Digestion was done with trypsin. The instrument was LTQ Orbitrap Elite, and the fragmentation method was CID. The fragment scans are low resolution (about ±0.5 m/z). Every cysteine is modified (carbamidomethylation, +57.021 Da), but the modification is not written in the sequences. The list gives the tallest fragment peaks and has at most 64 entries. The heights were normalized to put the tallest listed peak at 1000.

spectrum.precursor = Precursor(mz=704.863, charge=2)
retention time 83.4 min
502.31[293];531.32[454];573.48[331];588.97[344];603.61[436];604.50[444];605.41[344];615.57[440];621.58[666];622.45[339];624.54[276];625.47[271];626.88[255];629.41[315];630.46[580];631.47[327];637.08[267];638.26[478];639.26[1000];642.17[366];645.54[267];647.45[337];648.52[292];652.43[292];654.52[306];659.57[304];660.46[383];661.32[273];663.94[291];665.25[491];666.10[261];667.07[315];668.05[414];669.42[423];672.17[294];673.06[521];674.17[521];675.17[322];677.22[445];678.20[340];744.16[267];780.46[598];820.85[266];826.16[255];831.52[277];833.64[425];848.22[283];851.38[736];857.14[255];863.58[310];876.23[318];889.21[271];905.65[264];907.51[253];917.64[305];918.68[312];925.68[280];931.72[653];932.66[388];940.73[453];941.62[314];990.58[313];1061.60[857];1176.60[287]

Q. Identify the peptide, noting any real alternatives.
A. MTDPIADYLTRL
Posterior probability: 99%

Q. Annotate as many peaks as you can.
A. y9 (1061.60) | y7 (851.38) | y6 (780.46) | y5 (665.25) | y9++ (531.32) | y10++ (588.97) | b6 (629.41) | y4 (502.31) | y10 (1176.60) | b8-H2O (889.21) | b7 (744.16) | y5 M+1 (666.10) | b8 (907.51)

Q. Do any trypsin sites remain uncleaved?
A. n = 1; after R11.

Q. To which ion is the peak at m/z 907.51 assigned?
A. m/z 907.51 = b8; the first 8 residues (MTDPIADY), charge 1+.

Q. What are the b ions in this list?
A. b6, b7 and b8.